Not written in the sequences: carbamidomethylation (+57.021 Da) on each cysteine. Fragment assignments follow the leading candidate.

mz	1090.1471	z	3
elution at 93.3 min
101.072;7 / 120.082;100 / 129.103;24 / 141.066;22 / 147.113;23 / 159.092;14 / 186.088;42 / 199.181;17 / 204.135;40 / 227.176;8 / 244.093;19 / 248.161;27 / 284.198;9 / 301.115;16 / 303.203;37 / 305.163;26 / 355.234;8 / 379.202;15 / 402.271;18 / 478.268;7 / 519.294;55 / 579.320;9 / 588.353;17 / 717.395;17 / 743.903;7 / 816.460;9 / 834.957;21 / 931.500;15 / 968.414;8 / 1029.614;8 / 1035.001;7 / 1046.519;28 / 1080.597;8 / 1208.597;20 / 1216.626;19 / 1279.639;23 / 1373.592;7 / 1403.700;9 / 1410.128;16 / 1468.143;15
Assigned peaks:
147.113  y1+ +K
204.135  y2+ +G
303.203  y3+ +V
402.271  y4+ +V
588.353  y5+ +W
717.395  y6+ +E
816.460  y7+ +V
931.500  y8+ +D
1046.519  y9+ +D
1216.626  y11+ +GI
129.103  y1-H2O+
186.088  int GAG
244.093  int GEG
120.082  immonium F
159.092  immonium W
Peptide call: (carb)-GAFDGTMNGPFGHGYGEGAGEGIDDVEWVVGK (prob. 0.90)
Modified residues: carbamylation on the N-terminus
Formula: C143H202N38O49S
Calculated monoisotopic mass: 3267.4204 Da
Protein match: EH domain-containing protein 1 (EHD1, Q9H4M9)
Organism: Homo sapiens
Neutral mass: 3267.419 Da
Order not shown by the fragments: G1-E21, G22-I23

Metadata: Sample: Homo sapiens. Recorded for this sample: material: kidney tissue; method: LC-MS/MS, Q Exactive HF. Dissociation method: HCD.